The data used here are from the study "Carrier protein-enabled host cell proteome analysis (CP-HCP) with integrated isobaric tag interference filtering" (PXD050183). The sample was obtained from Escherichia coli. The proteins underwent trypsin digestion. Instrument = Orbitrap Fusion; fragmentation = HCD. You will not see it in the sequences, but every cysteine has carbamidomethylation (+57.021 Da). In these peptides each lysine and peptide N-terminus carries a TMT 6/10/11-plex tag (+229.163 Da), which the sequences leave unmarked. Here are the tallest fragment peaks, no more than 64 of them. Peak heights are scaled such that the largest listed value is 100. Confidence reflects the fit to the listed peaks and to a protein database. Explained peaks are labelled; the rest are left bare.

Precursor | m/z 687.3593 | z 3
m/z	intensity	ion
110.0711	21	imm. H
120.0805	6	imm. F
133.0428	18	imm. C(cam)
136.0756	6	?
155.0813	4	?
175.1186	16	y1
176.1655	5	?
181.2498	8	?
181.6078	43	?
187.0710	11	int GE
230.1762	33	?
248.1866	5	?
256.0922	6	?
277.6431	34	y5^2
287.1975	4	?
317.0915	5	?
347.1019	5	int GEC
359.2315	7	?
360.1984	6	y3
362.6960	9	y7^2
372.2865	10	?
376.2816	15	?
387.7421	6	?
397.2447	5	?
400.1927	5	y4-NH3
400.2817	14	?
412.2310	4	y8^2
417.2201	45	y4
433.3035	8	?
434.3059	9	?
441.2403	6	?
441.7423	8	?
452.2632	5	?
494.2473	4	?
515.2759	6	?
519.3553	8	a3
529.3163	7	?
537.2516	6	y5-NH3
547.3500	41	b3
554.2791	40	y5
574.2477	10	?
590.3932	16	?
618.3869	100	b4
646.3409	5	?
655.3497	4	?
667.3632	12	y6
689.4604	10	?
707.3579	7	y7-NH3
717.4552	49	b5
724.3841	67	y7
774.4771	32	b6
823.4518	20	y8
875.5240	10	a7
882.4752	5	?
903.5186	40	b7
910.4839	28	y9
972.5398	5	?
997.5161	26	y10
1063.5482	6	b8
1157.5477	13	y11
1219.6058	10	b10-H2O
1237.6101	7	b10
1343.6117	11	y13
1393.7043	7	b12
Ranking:
#1 GLFAVGECSSVGLHGANR, confident, 99%
Modifications: only the fixed ones | Formula: C85[13C]4H143N26[15N]O27S | Calculated mass: 2059.0472 Da | Precursor mass error: +4.3 ppm | Backbone bonds with an ion: 14 of 17 | Protein's organism: Escherichia coli | Precursor neutral mass: 2059.056 Da